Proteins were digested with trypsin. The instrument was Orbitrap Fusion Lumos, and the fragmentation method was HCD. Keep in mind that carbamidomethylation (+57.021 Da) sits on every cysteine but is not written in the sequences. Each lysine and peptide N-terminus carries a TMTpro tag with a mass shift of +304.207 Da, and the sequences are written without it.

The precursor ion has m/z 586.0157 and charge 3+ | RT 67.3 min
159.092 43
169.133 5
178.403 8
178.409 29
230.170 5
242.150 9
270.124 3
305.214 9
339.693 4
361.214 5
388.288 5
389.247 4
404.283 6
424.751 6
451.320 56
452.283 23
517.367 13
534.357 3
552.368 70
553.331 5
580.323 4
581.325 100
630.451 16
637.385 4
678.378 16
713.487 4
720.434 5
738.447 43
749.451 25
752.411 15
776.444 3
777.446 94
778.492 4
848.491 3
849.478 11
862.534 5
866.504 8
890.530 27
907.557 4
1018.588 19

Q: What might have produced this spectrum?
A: FEPVLQWTK
Assignment confidence: 99%

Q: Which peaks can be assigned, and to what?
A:
  159.09 W immonium
  242.15 internal-LQ
  305.21 cleaved tag
  361.21 y3-NH3++
  424.75 y4-H2O++
  451.32 y1
  452.28 b1
  534.36 y2-H2O
  552.37 y2
  553.33 a2
  581.33 b2
  678.38 b3
  720.43 y3-H2O
  738.45 y3
  749.45 a4
  777.45 b4
  848.49 y4-H2O
  849.48 y4-NH3
  862.53 a5
  866.50 y4
  890.53 b5
  1018.59 b6

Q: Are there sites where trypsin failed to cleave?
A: No, none.

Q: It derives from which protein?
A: MHC class II regulatory factor RFX1 (RFX1, P22670), residues 673 to 681.

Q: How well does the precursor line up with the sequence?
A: Calculation gives m/z 586.0145, hence an error of +2.1 ppm.

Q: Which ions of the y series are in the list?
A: y1, y2, y3 and y4.